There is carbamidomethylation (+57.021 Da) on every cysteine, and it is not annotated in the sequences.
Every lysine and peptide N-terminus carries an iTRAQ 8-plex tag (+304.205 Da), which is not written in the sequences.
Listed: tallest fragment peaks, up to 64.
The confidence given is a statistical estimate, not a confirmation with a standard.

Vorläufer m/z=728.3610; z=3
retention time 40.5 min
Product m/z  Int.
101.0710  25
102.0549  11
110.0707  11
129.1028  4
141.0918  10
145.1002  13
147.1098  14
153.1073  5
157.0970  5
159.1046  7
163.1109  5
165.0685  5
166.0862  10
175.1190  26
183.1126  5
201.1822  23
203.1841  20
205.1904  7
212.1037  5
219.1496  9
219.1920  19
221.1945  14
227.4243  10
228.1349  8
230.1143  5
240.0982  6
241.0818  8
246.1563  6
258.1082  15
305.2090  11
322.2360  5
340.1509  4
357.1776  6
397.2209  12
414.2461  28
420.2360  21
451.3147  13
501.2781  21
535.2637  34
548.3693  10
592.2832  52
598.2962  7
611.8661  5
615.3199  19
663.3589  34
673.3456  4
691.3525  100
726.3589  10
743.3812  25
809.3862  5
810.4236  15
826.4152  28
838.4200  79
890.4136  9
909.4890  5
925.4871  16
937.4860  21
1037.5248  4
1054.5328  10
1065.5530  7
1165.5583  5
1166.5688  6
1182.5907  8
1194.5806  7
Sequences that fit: {"DDGVFVQEVM(+15.99)QNSPAAR": "confident, 99%"}
Monoisotopic mass: 2182.0631 Da | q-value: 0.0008 | Source protein: AHNAK nucleoprotein (AHNAK, A0A452EQJ4) | Residues: 30-46 | Measured neutral mass: 2182.061 Da | Order taken from the database: P14-A15
Peak labels:
Q immonium	101.0710
E immonium	102.0549
internal-GV-CO	129.1028
internal-GV	157.0970
y1	175.1190
internal-VQ	228.1349
internal-QE-CO	230.1143
internal-QE-H2O	240.0982
y2	246.1563
internal-QE	258.1082
internal-VQE	357.1776
y4-NH3	397.2209
y4	414.2461
b1	420.2360
y5	501.2781
b2	535.2637
b3	592.2832
y6-NH3	598.2962
y6	615.3199
a4	663.3589
b4-H2O	673.3456
b4	691.3525
y7-NH3	726.3589
y7	743.3812
a5	810.4236
y8-CH4SO	826.4152
b5	838.4200
y8	890.4136
y9-CH4SO	925.4871
b6	937.4860
y10-CH4SO	1054.5328
b7	1065.5530
y11-CH4SO	1182.5907
b8	1194.5806

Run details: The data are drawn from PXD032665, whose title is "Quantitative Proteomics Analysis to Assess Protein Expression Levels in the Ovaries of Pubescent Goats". Origin (species): Capra hircus. The sample: strain: Anhui white goat; material: ovary; itraq mix: prepubertal and pubertal ovaries. Digested with trypsin. The experiment used Q Exactive HF as its mass spectrometer.